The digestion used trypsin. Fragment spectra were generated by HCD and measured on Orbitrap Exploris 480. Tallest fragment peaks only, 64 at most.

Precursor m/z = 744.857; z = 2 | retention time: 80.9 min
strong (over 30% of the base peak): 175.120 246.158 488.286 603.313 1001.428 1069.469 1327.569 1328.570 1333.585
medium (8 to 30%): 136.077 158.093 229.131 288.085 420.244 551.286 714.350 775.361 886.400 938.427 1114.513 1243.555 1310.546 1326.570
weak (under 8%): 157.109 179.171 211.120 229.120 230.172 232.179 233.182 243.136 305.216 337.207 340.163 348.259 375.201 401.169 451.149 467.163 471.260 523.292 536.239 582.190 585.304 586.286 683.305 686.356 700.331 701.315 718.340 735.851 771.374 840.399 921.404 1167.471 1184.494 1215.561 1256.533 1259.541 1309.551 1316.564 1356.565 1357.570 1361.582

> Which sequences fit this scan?
[TMTpro]-DMYGDDLEAR [firm]

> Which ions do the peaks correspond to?
* 175.120 = y(1)
* 246.158 = y(2)
* 375.201 = y(3)
* 488.286 = y(4)
* 603.313 = y(5)
* 718.340 = y(6)
* 775.361 = y(7)
* 938.427 = y(8)
* 1069.469 = y(9)
* 420.244 = b(1)
* 551.286 = b(2)
* 714.350 = b(3)
* 771.374 = b(4)
* 886.400 = b(5)
* 1001.428 = b(6)
* 1114.513 = b(7)
* 1243.555 = b(8)
* 157.109 = y(1)-18
* 158.093 = y(1)-17
* 229.131 = y(2)-17
* 471.260 = y(4)-17
* 585.304 = y(5)-18
* 586.286 = y(5)-17
* 700.331 = y(6)-18
* 701.315 = y(6)-17
* 921.404 = y(8)-17
* 523.292 = a(2)
* 686.356 = a(3)
* 1215.561 = a(8)
* 735.851 = p-18^2+
* 229.120 = int DL
* 243.136 = int LE
* 288.085 = int GDD
* 401.169 = int GDDL
* 451.149 = int YGDD
* 467.163 = int MYGD
* 136.077 = Y immonium
* 305.216 = tag ion